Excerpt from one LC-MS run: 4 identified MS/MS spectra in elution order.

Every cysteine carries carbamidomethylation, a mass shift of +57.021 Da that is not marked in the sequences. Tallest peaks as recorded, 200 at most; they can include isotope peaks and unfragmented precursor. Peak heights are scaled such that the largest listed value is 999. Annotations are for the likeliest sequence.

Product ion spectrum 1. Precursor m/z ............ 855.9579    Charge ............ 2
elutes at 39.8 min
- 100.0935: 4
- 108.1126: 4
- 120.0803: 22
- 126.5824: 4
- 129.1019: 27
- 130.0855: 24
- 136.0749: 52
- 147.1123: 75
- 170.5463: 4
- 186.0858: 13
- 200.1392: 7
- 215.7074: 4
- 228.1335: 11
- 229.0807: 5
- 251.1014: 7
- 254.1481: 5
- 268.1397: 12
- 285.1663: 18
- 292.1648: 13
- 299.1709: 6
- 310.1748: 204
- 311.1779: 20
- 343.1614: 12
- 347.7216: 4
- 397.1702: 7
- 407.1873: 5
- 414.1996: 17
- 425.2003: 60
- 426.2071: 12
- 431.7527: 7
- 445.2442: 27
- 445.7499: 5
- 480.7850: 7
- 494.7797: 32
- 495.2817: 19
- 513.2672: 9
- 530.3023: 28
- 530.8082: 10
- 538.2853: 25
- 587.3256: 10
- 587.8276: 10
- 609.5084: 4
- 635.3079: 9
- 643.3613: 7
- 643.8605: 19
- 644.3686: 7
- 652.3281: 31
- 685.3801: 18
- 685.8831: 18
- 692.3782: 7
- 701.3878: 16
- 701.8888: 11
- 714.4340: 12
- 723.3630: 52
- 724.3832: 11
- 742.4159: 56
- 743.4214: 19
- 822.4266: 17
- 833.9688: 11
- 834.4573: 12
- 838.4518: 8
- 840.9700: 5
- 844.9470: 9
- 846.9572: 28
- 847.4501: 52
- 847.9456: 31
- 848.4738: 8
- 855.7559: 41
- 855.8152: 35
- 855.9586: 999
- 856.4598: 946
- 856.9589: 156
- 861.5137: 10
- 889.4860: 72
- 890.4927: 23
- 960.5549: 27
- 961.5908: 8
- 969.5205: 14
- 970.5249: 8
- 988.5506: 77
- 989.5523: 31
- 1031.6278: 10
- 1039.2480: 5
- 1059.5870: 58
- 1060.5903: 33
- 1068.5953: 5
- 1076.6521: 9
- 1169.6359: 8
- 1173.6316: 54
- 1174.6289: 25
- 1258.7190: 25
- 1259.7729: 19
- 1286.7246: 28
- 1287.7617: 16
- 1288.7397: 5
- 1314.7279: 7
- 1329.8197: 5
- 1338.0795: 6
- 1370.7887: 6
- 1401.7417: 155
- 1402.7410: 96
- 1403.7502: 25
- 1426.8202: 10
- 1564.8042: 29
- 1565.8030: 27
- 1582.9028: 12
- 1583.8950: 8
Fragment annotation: 120.0803 is imm F, 129.1019 is y1-18, 130.0855 is y1-17, 136.0749 is imm Y, 147.1123 is y1, 186.0858 is internal AN, 200.1392 is internal NL-28, 228.1335 is internal NL, 268.1397 is b3-17, 285.1663 is b3, 292.1648 is y2-18, 299.1709 is internal ANL, 310.1748 is y2, 311.1779 is y2 M+1, 343.1614 is internal NLD, 407.1873 is y3-18, 414.1996 is internal ANLD, 425.2003 is y3, 426.2071 is y3 M+1, 445.2442 is b9^2+, 445.7499 is b9^2+ M+1, 494.7797 is b10^2+, 495.2817 is b10^2+ M+1, 530.3023 is b11^2+, 530.8082 is b11^2+ M+1, 538.2853 is y4, 587.3256 is b12^2+, 587.8276 is b12^2+ M+1, 635.3079 is y5-17, 643.8605 is b13^2+, 652.3281 is y5, 692.3782 is b14-18^2+, 723.3630 is y6, 742.4159 is b8, 743.4214 is b8 M+1, 822.4266 is y7, 846.9572 is parent-18^2+, 847.4501 is parent-17^2+, 847.9456 is parent-17^2+ M+1, 855.9586 is parent^2+, 856.4598 is parent^2+ M+1, 856.9589 is parent^2+ M+2, 889.4860 is b9, 890.4927 is b9 M+1, 960.5549 is a10, 988.5506 is b10, 989.5523 is b10 M+1, 1059.5870 is b11, 1060.5903 is b11 M+1, 1173.6316 is b12, 1174.6289 is b12 M+1, 1258.7190 is a13, 1286.7246 is b13, 1401.7417 is b14, 1402.7410 is b14 M+1, 1403.7502 is b14 M+2, 1564.8042 is b15, 1565.8030 is b15 M+1
Sequence: AGRLGSTVFVANLDYK (prob. 99%)
Monoisotopic mass: 1709.9101 Da
Precursor error: -5.2 ppm
Matched intensity: 89%
From protein: Heterogeneous nuclear ribonucleoprotein M (HNRNPM, P52272)
Residues: 199-214

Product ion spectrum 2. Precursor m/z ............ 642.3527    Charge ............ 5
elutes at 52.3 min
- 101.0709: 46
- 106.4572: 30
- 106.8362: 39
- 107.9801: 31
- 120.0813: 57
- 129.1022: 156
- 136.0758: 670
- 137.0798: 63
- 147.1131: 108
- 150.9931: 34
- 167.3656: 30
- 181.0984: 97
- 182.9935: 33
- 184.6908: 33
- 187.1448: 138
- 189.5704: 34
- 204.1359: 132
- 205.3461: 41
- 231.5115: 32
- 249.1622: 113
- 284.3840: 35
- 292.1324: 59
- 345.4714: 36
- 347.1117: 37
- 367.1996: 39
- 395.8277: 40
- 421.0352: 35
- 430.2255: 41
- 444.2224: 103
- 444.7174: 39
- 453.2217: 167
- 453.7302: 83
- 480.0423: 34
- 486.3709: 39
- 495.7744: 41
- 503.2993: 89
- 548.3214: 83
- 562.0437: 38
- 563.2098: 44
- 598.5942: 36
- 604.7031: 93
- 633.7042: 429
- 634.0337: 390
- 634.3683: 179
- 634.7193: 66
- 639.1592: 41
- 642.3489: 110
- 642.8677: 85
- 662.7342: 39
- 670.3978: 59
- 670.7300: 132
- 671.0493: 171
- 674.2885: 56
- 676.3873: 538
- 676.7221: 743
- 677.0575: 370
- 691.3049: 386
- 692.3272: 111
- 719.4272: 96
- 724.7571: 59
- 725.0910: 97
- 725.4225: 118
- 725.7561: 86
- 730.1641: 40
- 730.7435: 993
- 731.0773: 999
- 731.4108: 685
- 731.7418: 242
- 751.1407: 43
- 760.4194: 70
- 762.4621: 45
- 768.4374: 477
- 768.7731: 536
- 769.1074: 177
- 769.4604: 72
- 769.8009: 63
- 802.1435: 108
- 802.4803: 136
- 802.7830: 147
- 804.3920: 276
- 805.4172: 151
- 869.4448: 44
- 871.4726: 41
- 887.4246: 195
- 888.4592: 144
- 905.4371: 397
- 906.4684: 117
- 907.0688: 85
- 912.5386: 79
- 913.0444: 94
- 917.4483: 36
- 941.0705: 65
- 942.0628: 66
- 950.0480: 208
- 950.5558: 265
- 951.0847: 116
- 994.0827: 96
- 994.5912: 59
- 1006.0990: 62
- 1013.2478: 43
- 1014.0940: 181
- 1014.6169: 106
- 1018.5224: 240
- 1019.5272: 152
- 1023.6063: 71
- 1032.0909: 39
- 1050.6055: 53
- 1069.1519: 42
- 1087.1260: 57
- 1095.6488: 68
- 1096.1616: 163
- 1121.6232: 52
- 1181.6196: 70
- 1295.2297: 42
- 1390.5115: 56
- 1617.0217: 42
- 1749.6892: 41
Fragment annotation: 101.0709 is imm Q, 120.0813 is imm F, 129.1022 is y1-18, 136.0758 is imm Y, 137.0798 is imm Y M+1, 147.1131 is y1, 204.1359 is y2, 292.1324 is internal YQ, 367.1996 is y3, 444.2224 is b8-18^2+, 453.2217 is b8^2+, 633.7042 is y17^3+, 634.0337 is y17^3+ M+1, 634.3683 is y17^3+ M+2, 642.3489 is parent^5+, 674.2885 is b6-17, 676.3873 is y18^3+, 676.7221 is y18^3+ M+1, 677.0575 is y18^3+ M+2, 691.3049 is b6, 730.7435 is y19^3+, 731.0773 is y19^3+ M+1, 731.4108 is y19^3+ M+2, 731.7418 is y19^3+ M+3, 768.4374 is y20^3+, 768.7731 is y20^3+ M+1, 769.1074 is y20^3+ M+2, 804.3920 is b7, 887.4246 is b8-18, 905.4371 is b8, 950.0480 is y17^2+, 950.5558 is y17^2+ M+1, 1014.0940 is y18^2+, 1018.5224 is b9, 1019.5272 is b9 M+1
Sequence: KFQDGDLTLYQSNTILRHLGRTLGLYGK (prob. 90%)
Monoisotopic mass: 3206.7200 Da
Precursor error: +2.2 ppm
Matched intensity: 66%
From protein: Glutathione S-transferase P (GSTP1, P09211)
Residues: 55-82

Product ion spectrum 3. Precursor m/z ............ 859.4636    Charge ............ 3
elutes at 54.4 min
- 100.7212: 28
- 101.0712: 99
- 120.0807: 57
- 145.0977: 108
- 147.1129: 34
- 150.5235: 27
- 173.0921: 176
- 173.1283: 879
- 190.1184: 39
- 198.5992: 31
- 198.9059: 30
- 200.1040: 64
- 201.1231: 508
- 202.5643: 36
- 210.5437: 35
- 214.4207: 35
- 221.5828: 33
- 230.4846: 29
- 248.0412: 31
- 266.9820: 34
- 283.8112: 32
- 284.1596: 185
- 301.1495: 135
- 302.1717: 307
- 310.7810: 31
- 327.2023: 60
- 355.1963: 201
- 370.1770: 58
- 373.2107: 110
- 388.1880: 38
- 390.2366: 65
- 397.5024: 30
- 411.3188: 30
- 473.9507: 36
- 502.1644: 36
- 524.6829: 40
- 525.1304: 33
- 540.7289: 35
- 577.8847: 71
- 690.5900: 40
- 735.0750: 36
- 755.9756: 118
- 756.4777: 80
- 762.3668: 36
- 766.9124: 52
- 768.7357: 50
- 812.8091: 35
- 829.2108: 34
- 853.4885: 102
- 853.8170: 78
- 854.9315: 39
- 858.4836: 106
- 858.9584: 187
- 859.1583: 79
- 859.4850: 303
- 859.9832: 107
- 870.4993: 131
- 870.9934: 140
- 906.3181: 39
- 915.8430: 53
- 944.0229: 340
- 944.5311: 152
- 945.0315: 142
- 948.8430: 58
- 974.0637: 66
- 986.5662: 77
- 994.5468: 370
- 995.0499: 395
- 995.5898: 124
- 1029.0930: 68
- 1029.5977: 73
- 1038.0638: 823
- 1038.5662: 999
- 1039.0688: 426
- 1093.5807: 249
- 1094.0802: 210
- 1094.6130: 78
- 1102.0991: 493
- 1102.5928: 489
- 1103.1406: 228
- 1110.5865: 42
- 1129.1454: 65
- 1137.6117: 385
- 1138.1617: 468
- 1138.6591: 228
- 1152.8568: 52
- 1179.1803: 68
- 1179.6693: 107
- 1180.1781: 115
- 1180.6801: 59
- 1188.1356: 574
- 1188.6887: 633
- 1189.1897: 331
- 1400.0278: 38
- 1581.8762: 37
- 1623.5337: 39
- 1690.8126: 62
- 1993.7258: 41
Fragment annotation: 101.0712 is imm Q, 120.0807 is imm F, 145.0977 is internal TA-28, 147.1129 is y1, 173.0921 is internal TA, 173.1283 is a2, 200.1040 is internal AQ, 201.1231 is b2, 284.1596 is b3-18, 301.1495 is internal TAQ, 302.1717 is b3, 355.1963 is b4-18, 373.2107 is b4, 870.4993 is y14^2+, 870.9934 is y14^2+ M+1, 944.0229 is y15^2+, 944.5311 is y15^2+ M+1, 945.0315 is y15^2+ M+2, 994.5468 is y16^2+, 995.0499 is y16^2+ M+1, 1038.0638 is y17^2+, 1038.5662 is y17^2+ M+1, 1039.0688 is y17^2+ M+2, 1093.5807 is y18-17^2+, 1094.0802 is y18-17^2+ M+1, 1102.0991 is y18^2+, 1102.5928 is y18^2+ M+1, 1137.6117 is y19^2+, 1188.1356 is y20^2+
Sequence: SITAQSTFNDLQDLREQILRVK via the M+1 peak (prob. 90%)
Monoisotopic mass: 2574.3766 Da
Matched intensity: 62%

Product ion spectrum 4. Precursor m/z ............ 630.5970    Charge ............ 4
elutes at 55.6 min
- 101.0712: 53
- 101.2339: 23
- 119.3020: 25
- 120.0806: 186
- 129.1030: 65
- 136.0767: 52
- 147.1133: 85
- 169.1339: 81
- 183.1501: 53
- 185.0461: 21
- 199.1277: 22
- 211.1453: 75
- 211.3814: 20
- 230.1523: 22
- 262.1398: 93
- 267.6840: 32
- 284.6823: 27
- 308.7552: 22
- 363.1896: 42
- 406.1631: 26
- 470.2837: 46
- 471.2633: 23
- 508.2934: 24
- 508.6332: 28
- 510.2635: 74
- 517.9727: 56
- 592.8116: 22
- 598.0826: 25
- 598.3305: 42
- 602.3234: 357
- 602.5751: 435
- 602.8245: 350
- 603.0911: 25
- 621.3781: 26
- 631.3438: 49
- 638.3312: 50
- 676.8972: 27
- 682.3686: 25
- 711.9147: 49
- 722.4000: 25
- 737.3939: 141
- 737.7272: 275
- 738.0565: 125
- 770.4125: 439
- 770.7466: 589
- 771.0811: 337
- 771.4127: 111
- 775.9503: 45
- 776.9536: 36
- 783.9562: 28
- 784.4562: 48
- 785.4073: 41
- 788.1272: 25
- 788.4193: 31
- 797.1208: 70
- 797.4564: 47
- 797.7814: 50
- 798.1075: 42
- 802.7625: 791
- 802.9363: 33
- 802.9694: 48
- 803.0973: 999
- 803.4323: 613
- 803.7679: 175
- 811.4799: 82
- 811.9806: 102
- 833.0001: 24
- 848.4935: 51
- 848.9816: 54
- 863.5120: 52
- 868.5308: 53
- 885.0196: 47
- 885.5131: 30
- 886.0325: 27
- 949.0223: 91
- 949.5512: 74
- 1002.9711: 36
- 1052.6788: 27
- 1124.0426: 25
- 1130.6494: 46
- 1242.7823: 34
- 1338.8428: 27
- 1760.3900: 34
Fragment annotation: 101.0712 is imm Q, 120.0806 is imm F, 129.1030 is y1-18, 147.1133 is y1, 183.1501 is a2, 211.1453 is b2, 262.1398 is y2, 363.1896 is y3, 510.2635 is y4, 602.3234 is y21^4+, 602.5751 is y21^4+ M+1, 602.8245 is y21^4+ M+2, 737.3939 is y19^3+, 737.7272 is y19^3+ M+1, 738.0565 is y19^3+ M+2, 770.4125 is y20^3+, 770.7466 is y20^3+ M+1, 771.0811 is y20^3+ M+2, 771.4127 is y20^3+ M+3, 802.7625 is y21^3+, 803.0973 is y21^3+ M+1, 803.4323 is y21^3+ M+2, 803.7679 is y21^3+ M+3
Sequence: LPVGRSVDETLRLVQAFQFTDK (prob. 90%)
Monoisotopic mass: 2518.3544 Da
Precursor error: +1.8 ppm
Matched intensity: 73%
From protein: Peroxiredoxin-1 (PRDX1, Q06830)
Residues: 147-168

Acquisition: Sample organism: Homo sapiens. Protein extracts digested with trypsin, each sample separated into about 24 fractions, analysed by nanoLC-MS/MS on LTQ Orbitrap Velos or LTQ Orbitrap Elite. The fragments were produced by HCD.